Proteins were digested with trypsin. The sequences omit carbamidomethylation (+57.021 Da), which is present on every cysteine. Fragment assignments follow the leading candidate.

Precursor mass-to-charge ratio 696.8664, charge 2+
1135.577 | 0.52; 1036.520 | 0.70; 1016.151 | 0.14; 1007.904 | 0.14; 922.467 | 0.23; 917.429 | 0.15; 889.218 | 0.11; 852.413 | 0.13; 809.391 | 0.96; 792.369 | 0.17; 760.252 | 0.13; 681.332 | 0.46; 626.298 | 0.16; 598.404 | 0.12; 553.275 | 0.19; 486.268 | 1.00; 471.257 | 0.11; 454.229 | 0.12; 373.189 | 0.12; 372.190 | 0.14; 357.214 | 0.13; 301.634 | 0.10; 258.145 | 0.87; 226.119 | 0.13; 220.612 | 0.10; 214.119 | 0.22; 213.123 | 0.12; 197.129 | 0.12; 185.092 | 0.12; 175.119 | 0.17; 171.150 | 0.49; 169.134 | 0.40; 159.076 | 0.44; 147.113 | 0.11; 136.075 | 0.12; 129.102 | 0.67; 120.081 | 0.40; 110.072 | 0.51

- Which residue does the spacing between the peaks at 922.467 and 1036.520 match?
  Gap of 114.053 observed, consistent with residue mass 114.043 for asparagine (N).

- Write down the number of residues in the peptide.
  Number of residues: 12.

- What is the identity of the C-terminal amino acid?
  The residue is arginine (R).

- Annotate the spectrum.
  136.075: Imm-Y, 159.076: b2, 175.119: y1, 214.119: internal VN, 258.145: b3, 357.214: b4, 454.229: b5-NH3, 471.257: b5, 553.275: y4, 681.332: y5, 792.369: y6-NH3, 809.391: y6, 922.467: y7, 1036.520: y8, 1135.577: y9

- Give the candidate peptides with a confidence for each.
  TGVVNIQQTNYR [99%]

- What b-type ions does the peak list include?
  b2, b3, b4 and b5.

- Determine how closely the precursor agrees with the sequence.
  Against the calculated m/z of 696.8651, the error is +1.8 ppm.